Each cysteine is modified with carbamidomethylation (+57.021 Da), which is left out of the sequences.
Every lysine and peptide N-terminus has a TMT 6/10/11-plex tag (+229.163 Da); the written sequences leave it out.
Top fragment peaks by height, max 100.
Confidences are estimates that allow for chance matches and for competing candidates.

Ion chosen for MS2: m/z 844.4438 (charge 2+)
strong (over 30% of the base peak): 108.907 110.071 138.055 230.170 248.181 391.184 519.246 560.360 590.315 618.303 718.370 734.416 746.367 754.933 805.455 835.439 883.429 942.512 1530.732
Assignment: CQ(deam)VQHASSPSK - confident
Modified residues: deamidation on Q2
Formula: C65[13C]8H120N18[15N]2O23S
Monoisotopic mass: 1686.8765 Da
Precursor error: -2.0 ppm
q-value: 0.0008
Order not shown by the fragments: C1-Q2, P9-K11
Marked peaks: 110.07 (immonium H); 230.17 (whole tag); 519.25 (b2); 560.36 (y3); 590.32 (a3); 618.30 (b3); 718.37 (a4); 734.42 (y5); 746.37 (b4); 805.46 (y6); 835.44 (parent-18^2); 883.43 (b5); 942.51 (y7)

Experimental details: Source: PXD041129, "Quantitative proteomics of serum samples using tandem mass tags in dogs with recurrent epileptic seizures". organism=Canis lupus. Experimental condition: material: serum. Protein cleavage by trypsin. Source instrument: Q Exactive.